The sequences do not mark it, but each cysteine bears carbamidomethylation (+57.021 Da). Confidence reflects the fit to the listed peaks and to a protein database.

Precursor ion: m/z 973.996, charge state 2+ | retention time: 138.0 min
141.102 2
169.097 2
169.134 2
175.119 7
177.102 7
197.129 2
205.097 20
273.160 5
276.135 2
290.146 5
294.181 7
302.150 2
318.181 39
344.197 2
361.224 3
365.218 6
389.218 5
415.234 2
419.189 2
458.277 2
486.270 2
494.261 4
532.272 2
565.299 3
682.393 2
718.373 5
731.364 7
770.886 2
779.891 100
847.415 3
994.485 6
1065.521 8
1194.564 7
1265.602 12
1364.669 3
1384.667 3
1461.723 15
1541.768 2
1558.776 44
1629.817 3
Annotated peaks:
- y_1+ +R, 175.119
- y_2+ +D, 290.146
- y_3+ +E, 419.189
- y_4+ +I, 532.272
- y_6+ +SV, 718.373
- y_7+ +E, 847.415
- y_8+ +F, 994.485
- y_9+ +A, 1065.521
- y_10+ +E, 1194.564
- y_11+ +A, 1265.602
- y_12+ +V, 1364.669
- y_13+ +P, 1461.723
- y_13++, 731.364
- y_14+ +P, 1558.776
- y_14++, 779.891
- y_15+ +A, 1629.817
- b_2+ +GF, 205.097
- b_3+ +L, 318.181
- b_4+ +A, 389.218
- b_5+ +P, 486.270
- b_7+ +PV, 682.393
- y_14-H2O++, 770.886
- a_2+, 177.102
- a_4+, 361.224
- a_5+, 458.277
- internal AP-CO, 141.102
- internal AP, 169.097
- internal PV-CO, 169.134
- internal PV, 197.129
- internal PPV, 294.181
- internal APPV, 365.218
- internal PPVAE, 494.261
- internal PPVAEA, 565.299
Possible peptides:
* GFLAPPVAEAFESVIEDR | confident
Elemental formula: C89H135N21O28
Calculated monoisotopic mass: 1945.9785 Da
Backbone bonds with an ion: 15 of 17
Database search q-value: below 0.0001
Protein match: Import inner membrane translocase, subunit Tim44 (Pden_2786, A1B5S6)
Protein positions: 115-132
Taxon: Paracoccus denitrificans
Residues whose order the peaks leave open: G1-F2, S13-V14

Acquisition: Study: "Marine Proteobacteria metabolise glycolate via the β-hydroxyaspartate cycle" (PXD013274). Species sampled: Paracoccus denitrificans PD1222. Experimental condition: strain: PD1222; material: cells; time: mid-exponential phase; extract: SDS lysate, tryptic peptides (SP3). The sample was digested using trypsin. The instrument used was Q Exactive.